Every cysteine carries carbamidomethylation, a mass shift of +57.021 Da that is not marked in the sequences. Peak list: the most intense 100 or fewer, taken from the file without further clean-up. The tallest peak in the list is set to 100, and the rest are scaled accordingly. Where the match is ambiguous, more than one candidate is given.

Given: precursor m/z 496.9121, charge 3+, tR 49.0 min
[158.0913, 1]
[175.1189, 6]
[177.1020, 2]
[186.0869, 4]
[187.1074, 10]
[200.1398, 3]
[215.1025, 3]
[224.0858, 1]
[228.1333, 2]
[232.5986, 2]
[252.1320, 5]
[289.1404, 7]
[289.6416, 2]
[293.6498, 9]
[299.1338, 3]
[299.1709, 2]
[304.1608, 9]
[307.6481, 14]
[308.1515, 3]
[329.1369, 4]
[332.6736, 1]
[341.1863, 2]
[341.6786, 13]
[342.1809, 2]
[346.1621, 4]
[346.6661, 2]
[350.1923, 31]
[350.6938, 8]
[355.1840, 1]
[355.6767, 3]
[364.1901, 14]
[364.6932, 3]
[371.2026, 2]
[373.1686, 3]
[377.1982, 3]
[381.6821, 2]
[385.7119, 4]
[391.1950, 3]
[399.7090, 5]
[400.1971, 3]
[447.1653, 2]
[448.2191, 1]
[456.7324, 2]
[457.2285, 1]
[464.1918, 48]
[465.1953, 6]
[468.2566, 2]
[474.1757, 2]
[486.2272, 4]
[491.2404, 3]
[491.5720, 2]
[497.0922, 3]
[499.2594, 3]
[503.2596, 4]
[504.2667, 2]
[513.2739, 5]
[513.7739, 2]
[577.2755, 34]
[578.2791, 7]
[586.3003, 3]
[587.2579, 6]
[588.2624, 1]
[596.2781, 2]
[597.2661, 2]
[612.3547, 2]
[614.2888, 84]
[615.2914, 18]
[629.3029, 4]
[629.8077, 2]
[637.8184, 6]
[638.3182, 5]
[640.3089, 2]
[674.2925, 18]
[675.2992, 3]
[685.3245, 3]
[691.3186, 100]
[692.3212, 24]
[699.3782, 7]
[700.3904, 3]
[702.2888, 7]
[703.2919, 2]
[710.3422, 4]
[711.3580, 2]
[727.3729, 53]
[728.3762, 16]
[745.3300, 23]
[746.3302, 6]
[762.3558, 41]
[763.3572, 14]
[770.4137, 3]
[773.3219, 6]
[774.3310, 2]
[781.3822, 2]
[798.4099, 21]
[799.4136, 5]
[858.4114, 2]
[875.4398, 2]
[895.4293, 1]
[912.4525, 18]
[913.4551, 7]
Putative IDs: {"DVRDQLANLCER": "99%"}
Modified residues: only the fixed ones
Elemental formula: C59H101N21O22S
Calculated mass: 1487.7151 Da
Error: -0.4 ppm
Explained intensity: 84%
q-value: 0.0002
Species: Schizosaccharomyces pombe
Marked peaks: 175.1189 -> y1, 304.1608 -> y2, 464.1918 -> y3, 232.5986 -> y3++, 577.2755 -> y4, 289.1404 -> y4++, 691.3186 -> y5, 346.1621 -> y5++, 762.3558 -> y6, 381.6821 -> y6++, 875.4398 -> y7, 637.8184 -> y10++, 215.1025 -> b2, 371.2026 -> b3, 486.2272 -> b4, 614.2888 -> b5, 307.6481 -> b5++, 727.3729 -> b6, 364.1901 -> b6++, 798.4099 -> b7, 399.7090 -> b7++, 912.4525 -> b8, 456.7324 -> b8++, 513.2739 -> b9++, 158.0913 -> y1-NH3, 447.1653 -> y3-NH3, 224.0858 -> y3-NH3++, 674.2925 -> y5-NH3, 745.3300 -> y6-NH3, 373.1686 -> y6-NH3++, 858.4114 -> y7-NH3, 629.3029 -> y10-NH3++, 177.1020 -> b3-H2O++, 596.2781 -> b5-H2O, 597.2661 -> b5-NH3, 299.1338 -> b5-NH3++, 710.3422 -> b6-NH3, 355.1840 -> b6-H2O++, 355.6767 -> b6-NH3++, 781.3822 -> b7-NH3, 391.1950 -> b7-NH3++, 895.4293 -> b8-NH3, 448.2191 -> b8-NH3++, 187.1074 -> a2, 699.3782 -> a6, 770.4137 -> a7, 491.2404 -> precursor-NH3+++, 186.0869 -> int. AN, 200.1398 -> int. NL-CO, 228.1333 -> int. NL, 299.1709 -> int. LAN, 499.2594 -> int. VRDQ, 289.6416 -> y4++ 13C, 308.1515 -> b5++ 13C, 346.6661 -> y5++ 13C, 364.6932 -> b6++ 13C, 465.1953 -> y3 13C, 491.5720 -> precursor-NH3+++ 13C, 513.7739 -> b9++ 13C, 578.2791 -> y4 13C, 615.2914 -> b5 13C, 629.8077 -> y10-NH3++ 13C, 638.3182 -> y10++ 13C, 675.2992 -> y5-NH3 13C, 692.3212 -> y5 13C, 728.3762 -> b6 13C, 746.3302 -> y6-NH3 13C, 763.3572 -> y6 13C, 799.4136 -> b7 13C, 913.4551 -> b8 13C

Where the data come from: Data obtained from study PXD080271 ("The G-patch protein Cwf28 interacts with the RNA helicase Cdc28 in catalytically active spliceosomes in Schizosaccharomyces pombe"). The sample under study is from Schizosaccharomyces pombe. The sample: strain: h- cwf28-TAP::KanMX4; genotype: Cwf28 C-terminally TAP-tagged; material: tandem affinity purification eluate from cells; treatment: bait: Cwf28-TAP; medium: YE + 5S, 32 °C; extract: tandem affinity purification, tryptic digest. Digestion was done with trypsin. Acquisition: HCD on LTQ Orbitrap Elite.